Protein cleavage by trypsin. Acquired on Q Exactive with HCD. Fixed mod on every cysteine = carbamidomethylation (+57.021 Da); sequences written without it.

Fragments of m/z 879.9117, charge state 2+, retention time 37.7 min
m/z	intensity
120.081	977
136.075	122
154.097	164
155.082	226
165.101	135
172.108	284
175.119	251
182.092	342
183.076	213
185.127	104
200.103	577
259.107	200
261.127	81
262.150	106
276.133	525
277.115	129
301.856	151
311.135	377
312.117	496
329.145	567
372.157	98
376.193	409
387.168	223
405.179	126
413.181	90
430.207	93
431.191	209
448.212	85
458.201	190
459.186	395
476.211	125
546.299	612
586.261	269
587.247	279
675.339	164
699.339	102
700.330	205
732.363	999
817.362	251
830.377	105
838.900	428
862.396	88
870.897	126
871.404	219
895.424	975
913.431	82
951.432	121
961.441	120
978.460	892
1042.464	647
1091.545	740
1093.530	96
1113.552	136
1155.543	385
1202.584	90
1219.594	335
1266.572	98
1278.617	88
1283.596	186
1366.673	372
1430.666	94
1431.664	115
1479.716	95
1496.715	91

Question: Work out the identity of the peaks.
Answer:
  175.119 y1 +R
  262.150 y2 +S
  376.193 y3 +N
  546.299 y5 +GI
  675.339 y6 +E
  732.363 y7 +G
  895.424 y8 +Y
  448.212 y8²⁺
  1042.464 y9 +M[+15.9949]
  1155.543 y10 +I
  1283.596 y11 +Q
  1430.666 y12 +F
  200.103 b2 +QA
  329.145 b3 +E
  476.211 b4 +F
  978.460 y9-CH4SO
  1091.545 y10-CH4SO
  1266.572 y11-NH3
  1366.673 y12-CH4SO
  182.092 b2-H2O
  183.076 b2-NH3
  311.135 b3-H2O
  312.117 b3-NH3
  458.201 b4-H2O
  459.186 b4-NH3
  586.261 b5-H2O
  587.247 b5-NH3
  699.339 b6-H2O
  700.330 b6-NH3
  172.108 a2
  870.897 precursor-H2O²⁺
  871.404 precursor-NH3²⁺
  259.107 internal-EF-H2O
  261.127 internal-IM[+15.9949]
  276.133 internal-FQ
  277.115 internal-EF
  120.081 F immonium
  136.075 Y immonium
  1431.664 y12 13C

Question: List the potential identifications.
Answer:
#1 QAEFQIM[+15.9949]YGEGINSR, probability 0.99

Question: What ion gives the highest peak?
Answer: That peak, m/z 732.363, is y7: the last 7 residues (GEGINSR), charge 1+.

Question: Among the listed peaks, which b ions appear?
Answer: b2, b3 and b4.